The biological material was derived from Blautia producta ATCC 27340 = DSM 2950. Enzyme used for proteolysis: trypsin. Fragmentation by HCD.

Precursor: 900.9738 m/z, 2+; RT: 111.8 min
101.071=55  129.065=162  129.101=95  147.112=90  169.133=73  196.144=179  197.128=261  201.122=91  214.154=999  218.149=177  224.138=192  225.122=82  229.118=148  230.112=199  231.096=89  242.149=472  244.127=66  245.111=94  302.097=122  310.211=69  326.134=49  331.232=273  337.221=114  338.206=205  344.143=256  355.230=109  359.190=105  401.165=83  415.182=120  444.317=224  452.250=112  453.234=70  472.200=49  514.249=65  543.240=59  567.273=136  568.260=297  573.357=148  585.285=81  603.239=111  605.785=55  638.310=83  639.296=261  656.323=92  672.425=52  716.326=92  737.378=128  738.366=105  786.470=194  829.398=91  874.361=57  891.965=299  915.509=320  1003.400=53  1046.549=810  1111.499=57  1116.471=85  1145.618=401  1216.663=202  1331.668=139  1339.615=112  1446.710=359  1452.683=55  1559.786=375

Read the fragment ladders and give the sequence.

Precursor m/z = 900.9738, charge = 2+, neutral mass = 1799.933 Da.

y ions read from the C-terminal end; the starting point is water plus a proton (19.018):
y1 147.112: +128.094 = K
y2 218.149: +71.037 = A
y3 331.232: +113.083 = L/I
y4 444.317: +113.085 = L/I
y5 573.357: +129.040 = E
y6 672.425: +99.068 = V
y7 786.470: +114.045 = N
y8 915.509: +129.039 = E
y9 1046.549: +131.040 = M
y10 1145.618: +99.069 = V
y11 1216.663: +71.045 = A
y13 1446.710: +230.047 = maybe D + D
y14 1559.786: +113.076 = L/I
From: last y ion; to: whole peptide (MH+); difference: 241.15 = possibly L/I + Q (order not shown)

Start at 1.007 (a proton) and follow the b series from the N-terminus:
b2 242.149: +241.142 = possibly L/I + Q (order not shown)
b3 355.230: +113.081 = L/I
b5 585.285: +230.055 = maybe D + D
b6 656.323: +71.038 = A

Putting the steps together: <241.142>L<230.055>AVMENVELLAK. This is not a full sequence. Any L could be I.

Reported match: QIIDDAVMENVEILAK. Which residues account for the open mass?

QI weighs 241.143, for the gap of 241.142.
DD weighs 230.054, for the gap of 230.055.
Its calculated mass is 1799.934 Da, and the precursor gives 1799.933.

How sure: 0.99
Peak identities:
a1	101.07
y1-H2O	129.10
y1	147.11
y2-NH3	201.12
a2	214.15
y2	218.15
b2-H2O	224.14
b2-NH3	225.12
internal-ID	229.12
b2	242.15
internal-DDA	302.10
y3	331.23
b3-H2O	337.22
b3-NH3	338.21
internal-IDD	344.14
b3	355.23
internal-DDAV	401.17
internal-IDDA	415.18
y4	444.32
b4-H2O	452.25
b4-NH3	453.23
internal-ENVE	472.20
b5-H2O	567.27
b5-NH3	568.26
y5	573.36
b5	585.29
b6-H2O	638.31
b6-NH3	639.30
b6	656.32
y6	672.43
b7-H2O	737.38
b7-NH3	738.37
y7	786.47
precursor-H2O(2+)	891.97
y8	915.51
y9	1046.55
b10-H2O	1111.50
y10	1145.62
y11	1216.66
y12	1331.67
b12-H2O	1339.62
y13	1446.71
y14	1559.79